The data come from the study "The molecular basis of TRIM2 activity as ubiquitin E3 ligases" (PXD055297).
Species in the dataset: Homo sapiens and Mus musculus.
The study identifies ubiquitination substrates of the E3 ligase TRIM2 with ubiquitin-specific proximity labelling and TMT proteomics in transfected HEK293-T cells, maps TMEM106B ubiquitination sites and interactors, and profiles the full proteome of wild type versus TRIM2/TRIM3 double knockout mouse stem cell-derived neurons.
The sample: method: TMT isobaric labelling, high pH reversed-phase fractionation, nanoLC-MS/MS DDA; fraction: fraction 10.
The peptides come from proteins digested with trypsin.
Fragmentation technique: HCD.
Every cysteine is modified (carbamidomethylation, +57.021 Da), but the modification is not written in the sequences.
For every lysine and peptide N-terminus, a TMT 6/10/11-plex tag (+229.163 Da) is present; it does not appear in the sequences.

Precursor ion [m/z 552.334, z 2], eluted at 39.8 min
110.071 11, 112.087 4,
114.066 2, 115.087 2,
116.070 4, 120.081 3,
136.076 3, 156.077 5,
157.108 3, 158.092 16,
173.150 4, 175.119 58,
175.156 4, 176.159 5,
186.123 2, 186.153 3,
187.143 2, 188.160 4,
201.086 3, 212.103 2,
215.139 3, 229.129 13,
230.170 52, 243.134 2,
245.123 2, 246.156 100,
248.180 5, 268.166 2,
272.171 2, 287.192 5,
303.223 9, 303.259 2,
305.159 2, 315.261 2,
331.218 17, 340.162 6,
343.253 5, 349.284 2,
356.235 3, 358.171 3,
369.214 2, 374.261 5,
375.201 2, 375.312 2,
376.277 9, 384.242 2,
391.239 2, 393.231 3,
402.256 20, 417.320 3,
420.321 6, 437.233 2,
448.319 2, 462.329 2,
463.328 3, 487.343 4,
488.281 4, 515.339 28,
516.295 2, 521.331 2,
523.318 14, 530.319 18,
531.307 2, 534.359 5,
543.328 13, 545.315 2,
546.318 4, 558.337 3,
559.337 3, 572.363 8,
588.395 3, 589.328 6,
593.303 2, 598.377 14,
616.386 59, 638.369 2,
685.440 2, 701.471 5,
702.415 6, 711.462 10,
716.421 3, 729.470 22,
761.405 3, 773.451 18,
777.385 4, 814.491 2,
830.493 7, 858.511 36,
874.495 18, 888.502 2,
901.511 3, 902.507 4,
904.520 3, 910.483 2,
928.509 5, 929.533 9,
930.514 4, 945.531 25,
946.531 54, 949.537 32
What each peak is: 112.087 [imm(R-NH3)]; 157.108 [y1-H2O]; 158.092 [y1-NH3]; 175.119 [y1]; 187.143 [internal-LT-CO]; 201.086 [internal-EA]; 215.139 [internal-LT]; 229.129 [y2-NH3]; 230.170 [cleaved tag]; 243.134 [internal-IE]; 246.156 [y2]; 303.223 [a1]; 331.218 [b1]; 358.171 [y3-NH3]; 374.261 [a2]; 375.201 [y3]; 384.242 [b2-H2O]; 402.256 [b2]; 487.343 [a3]; 488.281 [y4]; 515.339 [b3]; 543.328 [precursor-H2O^2+]; 588.395 [a4]; 589.328 [y5]; 598.377 [b4-H2O]; 616.386 [b4]; 701.471 [a5]; 702.415 [y6]; 711.462 [b5-H2O]; 729.470 [b5]; 773.451 [y7]; 858.511 [b6]
Rank 1: TALTIEAR
Certainty: 99%
Other candidates: none found
Modifications: only the fixed ones | Formula: C45[13C]4H87N12[15N]O15 | Intensity explained: 59% | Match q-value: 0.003 | Precursor neutral mass: 1102.653 Da | Order not fixed by the main ion series: none